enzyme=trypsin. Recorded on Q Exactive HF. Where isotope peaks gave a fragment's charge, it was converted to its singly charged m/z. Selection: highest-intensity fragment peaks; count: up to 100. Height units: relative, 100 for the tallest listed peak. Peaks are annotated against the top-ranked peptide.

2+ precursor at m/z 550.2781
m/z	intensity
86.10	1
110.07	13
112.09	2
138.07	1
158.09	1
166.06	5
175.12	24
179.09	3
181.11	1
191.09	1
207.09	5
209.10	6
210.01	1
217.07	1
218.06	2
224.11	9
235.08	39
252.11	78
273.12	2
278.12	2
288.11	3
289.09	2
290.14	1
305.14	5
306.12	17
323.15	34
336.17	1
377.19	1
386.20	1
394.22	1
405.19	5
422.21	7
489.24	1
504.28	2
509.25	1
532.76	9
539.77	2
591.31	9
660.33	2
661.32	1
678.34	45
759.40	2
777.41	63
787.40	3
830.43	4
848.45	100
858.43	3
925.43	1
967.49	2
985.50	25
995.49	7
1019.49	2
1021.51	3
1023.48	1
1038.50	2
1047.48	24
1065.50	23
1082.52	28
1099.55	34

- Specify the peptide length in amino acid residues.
  It has 10 residues.

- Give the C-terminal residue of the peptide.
  The residue is arginine (R).

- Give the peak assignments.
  {"175.12": "y(1) +R", "290.14": "y(2) +D", "504.28": "y(4) +TL", "591.31": "y(5) +S", "678.34": "y(6) +S", "777.41": "y(7) +V", "848.45": "y(8) +A", "985.50": "y(9) +H", "252.11": "b(2) +NH", "323.15": "b(3) +A", "422.21": "b(4) +V", "509.25": "b(5) +S", "925.43": "b(9)", "158.09": "y(1)-NH3", "273.12": "y(2)-NH3", "386.20": "y(3)-NH3", "660.33": "y(6)-H2O", "661.32": "y(6)-NH3", "759.40": "y(7)-H2O", "830.43": "y(8)-H2O", "967.49": "y(9)-H2O", "235.08": "b(2)-NH3", "305.14": "b(3)-H2O", "306.12": "b(3)-NH3", "405.19": "b(4)-NH3", "224.11": "a(2)", "394.22": "a(4)", "1099.55": "parent", "181.11": "HA-CO internal", "209.10": "HA internal", "86.10": "imm. L/I", "110.07": "imm. H", "112.09": "imm. R-NH3"}

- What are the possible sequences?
  NHAVSSTLDR [confident]

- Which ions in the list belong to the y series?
  y1, y2, y4, y5, y6, y7, y8 and y9.

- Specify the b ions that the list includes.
  b2, b3, b4, b5 and b9.